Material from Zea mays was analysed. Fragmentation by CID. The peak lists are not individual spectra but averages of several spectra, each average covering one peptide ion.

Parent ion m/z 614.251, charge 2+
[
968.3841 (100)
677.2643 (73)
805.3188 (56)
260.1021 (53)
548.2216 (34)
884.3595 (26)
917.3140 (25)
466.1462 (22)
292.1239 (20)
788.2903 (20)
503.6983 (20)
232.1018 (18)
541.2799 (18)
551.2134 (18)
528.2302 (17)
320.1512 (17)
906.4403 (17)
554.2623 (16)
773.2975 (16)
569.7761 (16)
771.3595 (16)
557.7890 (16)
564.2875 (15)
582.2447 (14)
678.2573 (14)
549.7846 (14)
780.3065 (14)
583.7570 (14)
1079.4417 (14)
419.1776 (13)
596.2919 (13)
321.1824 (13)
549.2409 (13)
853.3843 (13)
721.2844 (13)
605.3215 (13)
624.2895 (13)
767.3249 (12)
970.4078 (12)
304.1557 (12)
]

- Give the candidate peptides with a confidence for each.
  C(+57.02)VYQEEDER (confidence 99%)

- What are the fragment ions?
  304.1557 is y2+, 419.1776 is y3+, 548.2216 is y4+, 677.2643 is y5+, 805.3188 is y6+, 968.3841 is y7+, 260.1021 is b2+, 551.2134 is b4+, 788.2903 is y6-NH3+, 292.1239 is YQ internal, 678.2573 is y5+ isotope

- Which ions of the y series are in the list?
  y2, y3, y4, y5, y6 and y7.

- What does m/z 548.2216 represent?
  The signal at m/z 548.2216 corresponds to y4+, namely the last 4 residues (EDER), charge 1+.